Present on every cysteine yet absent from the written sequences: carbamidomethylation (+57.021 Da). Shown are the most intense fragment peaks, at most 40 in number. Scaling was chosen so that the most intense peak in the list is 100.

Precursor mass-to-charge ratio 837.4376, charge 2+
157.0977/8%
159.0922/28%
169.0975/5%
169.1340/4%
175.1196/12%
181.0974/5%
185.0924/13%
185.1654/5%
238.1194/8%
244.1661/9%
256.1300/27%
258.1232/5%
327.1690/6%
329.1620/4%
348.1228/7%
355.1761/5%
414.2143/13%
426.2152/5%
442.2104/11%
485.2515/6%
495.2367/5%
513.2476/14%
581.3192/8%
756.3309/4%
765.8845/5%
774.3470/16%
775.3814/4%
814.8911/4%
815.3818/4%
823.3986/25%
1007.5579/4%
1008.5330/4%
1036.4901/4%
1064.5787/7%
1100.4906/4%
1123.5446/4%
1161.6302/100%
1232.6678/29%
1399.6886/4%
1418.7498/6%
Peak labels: 157.0977 a2 | 159.0922 imm. W | 169.0975 int. PA | 175.1196 y1 | 185.0924 b2 | 238.1194 b3-H2O | 256.1300 b3 | 258.1232 int. AW | 329.1620 int. AWA | 355.1761 int. PAW | 414.2143 a4 | 426.2152 int. PAWA | 442.2104 b4 | 485.2515 a5 | 495.2367 b5-H2O | 513.2476 b5 | 581.3192 y11 2+ | 1007.5579 y9 | 1064.5787 y10 | 1161.6302 y11 | 1232.6678 y12 | 1418.7498 y13
Possible peptides:
#1 SPAWAPGGLSYAEIVR | good
Modifications: none | Molecular formula: C77H116N20O22 | Error: +2.0 ppm | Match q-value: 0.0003 | Precursor neutral mass: 1672.861 Da

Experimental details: The sample comes from Bombyx mori. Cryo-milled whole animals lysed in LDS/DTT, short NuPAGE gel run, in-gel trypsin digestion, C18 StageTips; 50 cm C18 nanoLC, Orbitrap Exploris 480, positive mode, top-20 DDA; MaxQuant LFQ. Conditions of this sample: material: whole animal; time: pupa, day 3 post-pupation; stage: pupa. The proteins underwent trypsin digestion. Instrument = Orbitrap Exploris 480; fragmentation = HCD.